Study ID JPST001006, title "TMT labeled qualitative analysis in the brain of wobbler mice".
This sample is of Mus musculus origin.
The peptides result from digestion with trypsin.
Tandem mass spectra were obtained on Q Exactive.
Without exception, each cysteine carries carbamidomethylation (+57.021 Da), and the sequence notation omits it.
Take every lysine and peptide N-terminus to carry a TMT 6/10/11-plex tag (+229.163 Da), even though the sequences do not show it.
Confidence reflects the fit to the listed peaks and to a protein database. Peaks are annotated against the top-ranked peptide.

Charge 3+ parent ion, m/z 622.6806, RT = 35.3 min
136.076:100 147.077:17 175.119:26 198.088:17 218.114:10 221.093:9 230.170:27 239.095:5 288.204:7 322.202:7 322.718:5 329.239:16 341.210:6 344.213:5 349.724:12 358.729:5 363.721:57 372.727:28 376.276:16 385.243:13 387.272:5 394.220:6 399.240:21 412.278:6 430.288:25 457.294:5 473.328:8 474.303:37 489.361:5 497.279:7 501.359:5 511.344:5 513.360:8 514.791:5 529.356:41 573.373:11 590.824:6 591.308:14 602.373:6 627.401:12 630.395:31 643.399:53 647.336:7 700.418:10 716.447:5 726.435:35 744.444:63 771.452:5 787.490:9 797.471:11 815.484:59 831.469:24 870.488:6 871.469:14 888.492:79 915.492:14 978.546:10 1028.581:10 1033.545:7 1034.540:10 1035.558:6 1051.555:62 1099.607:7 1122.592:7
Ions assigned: y1 175.119 | y2 288.204 | y3 387.272 | y4 474.303 | y5 573.373 | y6 630.395 | y8 831.469 | y9 888.492 | y10 1051.555 | b1 329.239 | b2 430.288 | b3 529.356 | b4 643.399 | b5 744.444 | b6 815.484 | b7 978.546 | b9 1122.592 | y7-H2O^2 363.721 | y9-H2O 870.488 | y9-NH3 871.469 | y10-H2O 1033.545 | b2-H2O 412.278 | b3-H2O 511.344 | b5-H2O 726.435 | b6-H2O 797.471 | a3 501.359 | a5 716.447 | a6 787.490 | internal YG 221.093 | immonium Y 136.076 | tag ion 230.170
ID: VTVNTAYGSNGVSVLR
Certainty: high
Other contenders: none
Formula: C78[13C]4H137N22[15N]O26
Monoisotopic mass: 1865.0210 Da
Precursor error: -0.5 ppm
Share of listed intensity explained: 73%
Source protein: Neuroplastin (Nptn, P97300)
Measured neutral mass: 1865.020 Da